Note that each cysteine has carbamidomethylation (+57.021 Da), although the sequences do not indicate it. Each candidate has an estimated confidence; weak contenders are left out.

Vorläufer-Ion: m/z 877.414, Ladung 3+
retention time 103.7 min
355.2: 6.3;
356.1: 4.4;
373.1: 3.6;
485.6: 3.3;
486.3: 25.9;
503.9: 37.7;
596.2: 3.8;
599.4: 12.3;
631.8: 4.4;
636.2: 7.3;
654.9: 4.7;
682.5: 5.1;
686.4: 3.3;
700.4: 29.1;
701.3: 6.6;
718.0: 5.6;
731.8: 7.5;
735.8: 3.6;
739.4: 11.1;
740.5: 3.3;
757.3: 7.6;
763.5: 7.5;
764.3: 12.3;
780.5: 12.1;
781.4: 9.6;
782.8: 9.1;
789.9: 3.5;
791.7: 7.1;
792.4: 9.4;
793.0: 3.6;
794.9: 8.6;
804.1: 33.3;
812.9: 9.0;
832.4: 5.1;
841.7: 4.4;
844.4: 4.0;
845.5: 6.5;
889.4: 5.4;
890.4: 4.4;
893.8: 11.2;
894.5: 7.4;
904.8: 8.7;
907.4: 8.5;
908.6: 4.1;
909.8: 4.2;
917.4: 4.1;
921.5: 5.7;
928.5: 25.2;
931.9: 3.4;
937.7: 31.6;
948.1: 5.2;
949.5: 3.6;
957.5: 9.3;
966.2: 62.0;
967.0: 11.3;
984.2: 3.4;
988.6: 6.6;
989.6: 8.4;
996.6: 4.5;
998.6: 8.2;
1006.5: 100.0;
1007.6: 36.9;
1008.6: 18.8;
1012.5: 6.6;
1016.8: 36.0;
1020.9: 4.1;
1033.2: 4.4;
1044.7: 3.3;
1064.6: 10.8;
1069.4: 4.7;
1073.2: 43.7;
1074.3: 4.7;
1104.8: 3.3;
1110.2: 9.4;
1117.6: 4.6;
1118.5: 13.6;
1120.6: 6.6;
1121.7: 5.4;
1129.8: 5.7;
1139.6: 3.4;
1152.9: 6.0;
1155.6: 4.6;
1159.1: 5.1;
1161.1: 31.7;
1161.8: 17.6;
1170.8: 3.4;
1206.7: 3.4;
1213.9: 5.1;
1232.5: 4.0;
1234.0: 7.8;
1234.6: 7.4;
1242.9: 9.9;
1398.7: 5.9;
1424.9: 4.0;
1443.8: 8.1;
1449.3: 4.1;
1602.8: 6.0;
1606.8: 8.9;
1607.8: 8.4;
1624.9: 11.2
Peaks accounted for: 780.5 -> y7, 1006.5 -> y9 +PE, 503.9 -> y9^2, 1398.7 -> y12 +QTY, 893.8 -> y15^2 +WSD, 937.7 -> y16^2 +S, 966.2 -> y17^2 +G, 1016.8 -> y18^2 +T, 1073.2 -> y19^2 +L, 1129.8 -> y20^2 +I, 373.1 -> b3 +[+27.9949]-NTE, 486.3 -> b4 +I, 599.4 -> b5 +L, 700.4 -> b6 +T, 844.4 -> b8 +GS, 1117.6 -> b10 +WS, 1232.5 -> b11 +D, 1624.9 -> b14 +QTY, 812.9 -> b14^2, 1161.1 -> b21^2, 1242.9 -> b22^2 +Y, 988.6 -> y9-18, 989.6 -> y9-17, 928.5 -> y16-18^2, 355.2 -> b3-18, 682.5 -> b6-18, 739.4 -> b7-18, 1012.5 -> b9-18, 1443.8 -> b13-18, 1606.8 -> b14-18, 804.1 -> b14-18^2, 701.3 -> b6 iso1, 740.5 -> b7-18 iso1, 1007.6 -> y9 iso1, 1607.8 -> b14-18 iso1
Top candidate: [+27.9949]-NTEILTGSWSDQTYPEGTQAIYK
Posterior probability: 0.85
Formula: C116H172N28O42
Theoretical neutral mass: 2629.2184 Da
Cleavages seen: 12 of 22
Protein match: Complement factor H (CFH, P08603)
Residues: 29-51
Species: Homo sapiens
Stretches of unproven order: N1-E3, W9-S10, Q12-Y14, P15-E16, G17-I21

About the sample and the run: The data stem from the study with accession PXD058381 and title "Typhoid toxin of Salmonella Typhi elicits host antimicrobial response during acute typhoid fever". The sample was obtained from Homo sapiens. Plasma proteomics of human participants challenged with wild-type toxigenic or toxin-negative Salmonella Typhi, compared with uninfected baseline samples. The study asks which host proteins are released in response to typhoid toxin during bacteraemia. The sample: material: blood plasma, immunodepleted of 14 abundant proteins. Peptides were produced with trypsin as the protease. Acquisition details: instrument LTQ Orbitrap Elite, fragmentation CID. Fragment tolerance: 0.5 m/z.